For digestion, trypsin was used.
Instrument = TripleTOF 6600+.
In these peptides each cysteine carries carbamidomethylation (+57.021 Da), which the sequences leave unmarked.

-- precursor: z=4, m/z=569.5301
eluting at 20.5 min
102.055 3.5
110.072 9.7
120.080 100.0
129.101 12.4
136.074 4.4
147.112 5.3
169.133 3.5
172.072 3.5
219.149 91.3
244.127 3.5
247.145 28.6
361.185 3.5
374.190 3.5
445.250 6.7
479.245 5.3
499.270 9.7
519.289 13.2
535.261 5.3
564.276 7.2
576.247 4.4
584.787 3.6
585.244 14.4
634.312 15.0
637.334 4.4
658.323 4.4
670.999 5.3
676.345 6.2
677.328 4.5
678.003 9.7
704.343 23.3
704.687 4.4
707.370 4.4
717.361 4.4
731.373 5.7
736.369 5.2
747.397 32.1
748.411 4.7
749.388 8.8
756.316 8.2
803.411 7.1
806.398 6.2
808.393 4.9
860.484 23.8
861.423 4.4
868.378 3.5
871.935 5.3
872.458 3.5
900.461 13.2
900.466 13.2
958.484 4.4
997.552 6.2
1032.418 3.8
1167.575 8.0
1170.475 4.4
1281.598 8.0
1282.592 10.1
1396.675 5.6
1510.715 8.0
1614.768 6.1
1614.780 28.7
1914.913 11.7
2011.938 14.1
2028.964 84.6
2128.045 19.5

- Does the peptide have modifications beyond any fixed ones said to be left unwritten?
  None.

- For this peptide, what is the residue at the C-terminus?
  K, lysine.

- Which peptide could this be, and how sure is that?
  FVNGDKPEDFEHLIDDRTK
Confidence: near certain

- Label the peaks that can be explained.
  102.055,immonium E
110.072,immonium H
120.080,immonium F
129.101,y(1)-H2O
147.112,y(1)
172.072,NG internal
219.149,a(2)
244.127,DK internal
247.145,b(2)
361.185,b(3)
499.270,y(8) 2+
519.289,y(4)
634.312,y(5)
637.334,y(10) 2+
747.397,y(6)
860.484,y(7)
871.935,y(14) 2+
997.552,y(8)
1510.715,b(13)-H2O
1614.780,y(13)
1914.913,y(16)
2011.938,y(17)-NH3
2028.964,y(17)
2128.045,y(18)

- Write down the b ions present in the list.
  b2 and b3.

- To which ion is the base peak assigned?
  m/z 120.080, ion immonium F, the immonium ion of phenylalanine.

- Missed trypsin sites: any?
  Uncut after R17; total 1.